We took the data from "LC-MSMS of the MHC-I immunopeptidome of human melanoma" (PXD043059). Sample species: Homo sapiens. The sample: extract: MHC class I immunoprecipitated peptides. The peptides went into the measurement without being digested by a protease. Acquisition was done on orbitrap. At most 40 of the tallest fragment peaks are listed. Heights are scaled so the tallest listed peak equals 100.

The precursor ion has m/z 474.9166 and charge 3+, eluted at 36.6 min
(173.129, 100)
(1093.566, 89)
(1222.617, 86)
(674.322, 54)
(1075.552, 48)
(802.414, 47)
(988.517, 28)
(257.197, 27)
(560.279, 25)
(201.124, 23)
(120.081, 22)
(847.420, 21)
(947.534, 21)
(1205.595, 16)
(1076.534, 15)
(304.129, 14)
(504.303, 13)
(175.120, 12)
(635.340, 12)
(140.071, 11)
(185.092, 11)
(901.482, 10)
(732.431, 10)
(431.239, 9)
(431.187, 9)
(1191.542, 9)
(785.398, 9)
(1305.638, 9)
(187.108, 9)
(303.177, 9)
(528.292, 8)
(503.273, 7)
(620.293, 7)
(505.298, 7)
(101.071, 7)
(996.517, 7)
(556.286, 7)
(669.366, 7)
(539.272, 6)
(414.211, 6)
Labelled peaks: 120.081: Imm-F, 173.129: a2, 175.120: y1, 187.108: internal SV, 201.124: b2, 560.279: y6, 674.322: y7, 802.414: y8, 901.482: y9, 988.517: y10, 1075.552: y11, 1205.595: y12-NH3, 1222.617: y12
Proposed peptide: TVFSSVKNGPGSSR
ID confidence: very high
Modified residues: none
Monoisotopic mass: 1421.7263 Da
Precursor mass error: +1.2 ppm
Share of listed intensity explained: 57%